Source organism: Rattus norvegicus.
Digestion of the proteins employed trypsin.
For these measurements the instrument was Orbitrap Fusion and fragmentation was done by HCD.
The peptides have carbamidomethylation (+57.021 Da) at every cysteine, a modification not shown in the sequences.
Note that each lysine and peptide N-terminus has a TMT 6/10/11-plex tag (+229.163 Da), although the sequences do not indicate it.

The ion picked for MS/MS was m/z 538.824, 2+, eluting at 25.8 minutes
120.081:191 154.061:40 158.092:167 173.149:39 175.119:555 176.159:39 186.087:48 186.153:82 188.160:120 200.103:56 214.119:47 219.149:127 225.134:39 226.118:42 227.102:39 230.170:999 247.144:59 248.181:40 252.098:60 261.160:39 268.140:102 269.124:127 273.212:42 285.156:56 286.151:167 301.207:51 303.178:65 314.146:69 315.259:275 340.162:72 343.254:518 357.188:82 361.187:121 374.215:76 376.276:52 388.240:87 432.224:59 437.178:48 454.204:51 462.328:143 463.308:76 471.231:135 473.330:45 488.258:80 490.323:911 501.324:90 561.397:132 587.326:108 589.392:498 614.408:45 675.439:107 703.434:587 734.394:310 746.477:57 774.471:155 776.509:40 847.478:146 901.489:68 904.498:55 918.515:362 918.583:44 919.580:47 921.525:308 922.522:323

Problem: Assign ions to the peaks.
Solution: imm(F) at 120.081; y1-NH3 at 158.092; y1 at 175.119; int. NA at 186.087; int. AQ at 200.103; int. VN at 214.119; int. FV-CO at 219.149; whole tag at 230.170; int. FV at 247.144; int. VNA at 285.156; y2-NH3 at 286.151; y2 at 303.178; int. NAQ at 314.146; a1 at 315.259; b1 at 343.254; y3-NH3 at 357.188; int. FVN at 361.187; y3 at 374.215; int. FVNA at 432.224; a2 at 462.328; y4-NH3 at 471.231; y4 at 488.258; b2 at 490.323; a3 at 561.397; y5 at 587.326; b3 at 589.392; a4 at 675.439; b4 at 703.434; y6 at 734.394; a5 at 746.477; b5 at 774.471

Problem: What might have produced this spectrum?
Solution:
- LFVNAQR | 0.99

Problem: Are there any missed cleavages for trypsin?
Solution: The peptide contains none.

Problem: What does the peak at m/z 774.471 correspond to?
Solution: m/z 774.471: b5, the first 5 residues (LFVNA), charge 1+.